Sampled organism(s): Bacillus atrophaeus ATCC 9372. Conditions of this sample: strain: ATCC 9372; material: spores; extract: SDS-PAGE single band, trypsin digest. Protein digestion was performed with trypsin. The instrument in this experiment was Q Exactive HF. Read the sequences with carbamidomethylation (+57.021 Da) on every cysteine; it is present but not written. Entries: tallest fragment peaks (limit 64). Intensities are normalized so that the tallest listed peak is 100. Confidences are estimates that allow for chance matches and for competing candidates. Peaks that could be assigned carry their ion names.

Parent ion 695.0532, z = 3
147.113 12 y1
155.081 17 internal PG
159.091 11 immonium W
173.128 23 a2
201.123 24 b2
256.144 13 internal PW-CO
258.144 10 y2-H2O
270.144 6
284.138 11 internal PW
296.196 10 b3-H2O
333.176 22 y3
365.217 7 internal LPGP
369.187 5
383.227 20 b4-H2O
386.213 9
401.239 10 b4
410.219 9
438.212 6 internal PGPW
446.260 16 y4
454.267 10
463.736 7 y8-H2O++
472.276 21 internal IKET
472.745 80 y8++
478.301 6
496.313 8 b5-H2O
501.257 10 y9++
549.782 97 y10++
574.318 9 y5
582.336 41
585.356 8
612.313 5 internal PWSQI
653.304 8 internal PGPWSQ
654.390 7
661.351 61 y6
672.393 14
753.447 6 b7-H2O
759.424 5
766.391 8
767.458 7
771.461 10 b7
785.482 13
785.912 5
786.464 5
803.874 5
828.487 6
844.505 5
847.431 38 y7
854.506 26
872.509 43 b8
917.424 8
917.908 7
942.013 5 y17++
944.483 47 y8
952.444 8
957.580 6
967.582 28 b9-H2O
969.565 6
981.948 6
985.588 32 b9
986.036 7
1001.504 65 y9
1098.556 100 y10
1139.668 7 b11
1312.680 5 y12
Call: ISLSIKETLPGPWSQIGEK - very strong
Mods: none
Formula: C95H155N23O29
Mass error: +0.8 ppm
Matched intensity: 78%
Bond coverage: 13 of 18
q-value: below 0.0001
Organism: Bacillus atrophaeus